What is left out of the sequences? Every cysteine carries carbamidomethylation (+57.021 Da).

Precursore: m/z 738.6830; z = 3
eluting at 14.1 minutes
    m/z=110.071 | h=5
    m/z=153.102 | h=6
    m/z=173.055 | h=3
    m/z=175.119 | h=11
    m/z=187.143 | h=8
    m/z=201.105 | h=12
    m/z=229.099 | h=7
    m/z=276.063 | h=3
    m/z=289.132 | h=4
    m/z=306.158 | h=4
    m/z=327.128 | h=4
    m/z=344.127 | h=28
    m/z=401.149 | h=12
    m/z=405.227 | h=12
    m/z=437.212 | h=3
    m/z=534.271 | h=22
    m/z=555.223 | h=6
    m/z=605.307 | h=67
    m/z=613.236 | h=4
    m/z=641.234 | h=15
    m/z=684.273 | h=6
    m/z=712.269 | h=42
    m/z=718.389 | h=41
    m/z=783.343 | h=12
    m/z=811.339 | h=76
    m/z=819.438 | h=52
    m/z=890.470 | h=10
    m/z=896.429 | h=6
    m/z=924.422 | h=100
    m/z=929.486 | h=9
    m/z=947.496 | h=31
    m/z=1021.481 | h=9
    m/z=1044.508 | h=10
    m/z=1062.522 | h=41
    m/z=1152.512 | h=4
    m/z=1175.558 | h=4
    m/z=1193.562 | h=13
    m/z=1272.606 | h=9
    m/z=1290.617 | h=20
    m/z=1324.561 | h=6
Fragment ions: {"175.119": "y1+ +R", "306.158": "y2+ +M", "405.227": "y3+ +V", "534.271": "y4+ +E", "605.307": "y5+ +A", "718.389": "y6+ +L", "819.438": "y7+ +T", "890.470": "y8+ +A", "947.496": "y9+ +G", "1062.522": "y10+ +D", "276.063": "b2+ +DC", "1152.512": "b10+", "1324.561": "b12+ +DG", "289.132": "y2-NH3+", "929.486": "y9-H2O+", "1044.508": "y10-H2O+", "173.055": "DG internal", "437.212": "EHAV internal", "110.071": "H immonium"}
Peptide call: DCMEHAVLPVDGATLAEVMR
Confidence: 99%
Molecular formula: C92H152N26O31S3
Calculated monoisotopic mass: 2213.0279 Da
Intensity explained: 46%
Bond coverage: 11 of 19
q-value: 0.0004
Observed mass: 2213.027 Da
Residues the ladder does not order: D1-C2, M3-V10

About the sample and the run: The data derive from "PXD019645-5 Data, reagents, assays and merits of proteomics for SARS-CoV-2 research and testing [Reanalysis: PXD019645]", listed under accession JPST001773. Protein cleavage by trypsin. Data were collected on Orbitrap Fusion Lumos.